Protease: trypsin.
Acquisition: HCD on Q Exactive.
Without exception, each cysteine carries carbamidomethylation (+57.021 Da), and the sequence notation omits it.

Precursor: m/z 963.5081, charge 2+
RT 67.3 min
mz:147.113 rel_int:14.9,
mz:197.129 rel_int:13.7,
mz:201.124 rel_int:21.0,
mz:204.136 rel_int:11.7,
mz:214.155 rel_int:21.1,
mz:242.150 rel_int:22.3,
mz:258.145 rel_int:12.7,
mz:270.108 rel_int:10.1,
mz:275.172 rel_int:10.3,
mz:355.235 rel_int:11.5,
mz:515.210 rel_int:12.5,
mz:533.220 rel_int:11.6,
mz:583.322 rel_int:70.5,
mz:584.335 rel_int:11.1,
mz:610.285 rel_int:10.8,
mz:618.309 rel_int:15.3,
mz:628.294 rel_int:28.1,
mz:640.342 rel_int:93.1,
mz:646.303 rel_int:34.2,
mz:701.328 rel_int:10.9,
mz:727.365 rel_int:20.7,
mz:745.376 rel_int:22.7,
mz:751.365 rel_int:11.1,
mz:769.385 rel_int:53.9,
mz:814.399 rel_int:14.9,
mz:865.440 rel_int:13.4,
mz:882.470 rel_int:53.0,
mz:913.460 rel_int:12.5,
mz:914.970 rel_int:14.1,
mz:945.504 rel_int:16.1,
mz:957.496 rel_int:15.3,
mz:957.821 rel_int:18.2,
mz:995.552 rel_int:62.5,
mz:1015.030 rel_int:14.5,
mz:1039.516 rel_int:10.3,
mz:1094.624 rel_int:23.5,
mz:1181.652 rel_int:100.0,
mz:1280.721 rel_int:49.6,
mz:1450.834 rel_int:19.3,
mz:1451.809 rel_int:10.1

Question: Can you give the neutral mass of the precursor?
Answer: 1925.002 Da [(m/z − 1.00728) × 2].

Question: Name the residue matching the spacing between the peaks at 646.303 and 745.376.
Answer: The two peaks differ by 99.073; this matches valine (V), residue mass 99.068.

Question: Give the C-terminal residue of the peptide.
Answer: Lysine [K].

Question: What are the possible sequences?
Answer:
1) ATDTSGLVSVLIEGPPNAGK (0.90)

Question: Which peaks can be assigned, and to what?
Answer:
147.113  y1+
204.136  y2+
258.145  y3-NH3+
270.108  b3-H2O+
275.172  y3+
515.210  b6-H2O+
533.220  b6+
583.322  y6+
618.309  a7+
628.294  b7-H2O+
640.342  y7+
646.303  b7+
727.365  b8-H2O+
745.376  b8+
769.385  y8+
814.399  b9-H2O+
865.440  y9-NH3+
882.470  y9+
913.460  b10-H2O+
995.552  y10+
1094.624  y11+
1181.652  y12+
1280.721  y13+
1450.834  y15+